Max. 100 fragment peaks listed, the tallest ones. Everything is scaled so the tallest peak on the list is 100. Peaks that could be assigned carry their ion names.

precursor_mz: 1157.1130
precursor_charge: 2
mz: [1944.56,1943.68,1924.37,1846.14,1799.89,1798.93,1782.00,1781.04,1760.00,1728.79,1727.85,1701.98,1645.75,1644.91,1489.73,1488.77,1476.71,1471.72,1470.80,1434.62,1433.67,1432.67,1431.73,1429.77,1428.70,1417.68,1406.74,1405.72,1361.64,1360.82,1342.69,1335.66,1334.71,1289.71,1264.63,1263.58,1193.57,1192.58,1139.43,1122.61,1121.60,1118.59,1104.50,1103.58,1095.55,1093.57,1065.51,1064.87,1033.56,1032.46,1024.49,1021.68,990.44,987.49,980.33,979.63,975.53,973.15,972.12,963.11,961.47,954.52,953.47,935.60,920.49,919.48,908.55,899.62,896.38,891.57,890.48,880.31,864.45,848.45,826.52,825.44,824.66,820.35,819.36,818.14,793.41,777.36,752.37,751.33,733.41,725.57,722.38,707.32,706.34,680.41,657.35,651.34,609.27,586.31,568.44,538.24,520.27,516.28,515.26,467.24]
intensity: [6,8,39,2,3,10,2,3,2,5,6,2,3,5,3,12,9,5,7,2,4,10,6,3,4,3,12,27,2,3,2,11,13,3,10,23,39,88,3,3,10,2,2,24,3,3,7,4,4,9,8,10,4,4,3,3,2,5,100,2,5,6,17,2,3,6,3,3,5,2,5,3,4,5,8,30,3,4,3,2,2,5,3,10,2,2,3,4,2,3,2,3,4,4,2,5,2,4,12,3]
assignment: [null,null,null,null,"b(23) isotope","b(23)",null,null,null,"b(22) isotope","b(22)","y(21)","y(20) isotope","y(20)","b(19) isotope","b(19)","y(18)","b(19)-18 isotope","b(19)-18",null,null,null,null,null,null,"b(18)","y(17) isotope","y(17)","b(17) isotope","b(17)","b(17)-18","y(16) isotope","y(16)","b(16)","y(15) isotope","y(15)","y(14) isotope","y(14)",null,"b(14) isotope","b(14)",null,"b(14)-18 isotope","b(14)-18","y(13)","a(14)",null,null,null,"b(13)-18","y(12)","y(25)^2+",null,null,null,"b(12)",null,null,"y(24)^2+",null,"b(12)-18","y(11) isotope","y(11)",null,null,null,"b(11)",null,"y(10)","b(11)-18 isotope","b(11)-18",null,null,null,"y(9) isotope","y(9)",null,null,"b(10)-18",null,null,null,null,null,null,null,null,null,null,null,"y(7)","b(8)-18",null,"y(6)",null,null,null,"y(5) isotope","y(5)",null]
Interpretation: LASVPSGGPAAAAAPAAGAPAAAPAEAK (0.99)
Mods: none; Chemical formula: C101H165N29O33; Mass error: -0.4 ppm; Bonds covered: 17 of 27; Protein match: Large ribosomal subunit protein P2 (A0A8W8KFA2); Protein's organism: Magallana gigas; Measured neutral mass: 2312.211 Da; Order not shown by the fragments: L1-S3, P5-G7, P9-A10, P20-A21, P24-K28

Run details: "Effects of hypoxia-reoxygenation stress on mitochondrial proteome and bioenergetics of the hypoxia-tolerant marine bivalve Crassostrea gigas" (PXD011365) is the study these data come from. Organism(s): Magallana gigas. Sample details: material: gill mitochondria; extract: phosphoprotein-enriched mitochondrial proteins. Cleavage enzyme: trypsin. The fragment scans are low resolution (about ±0.5 m/z).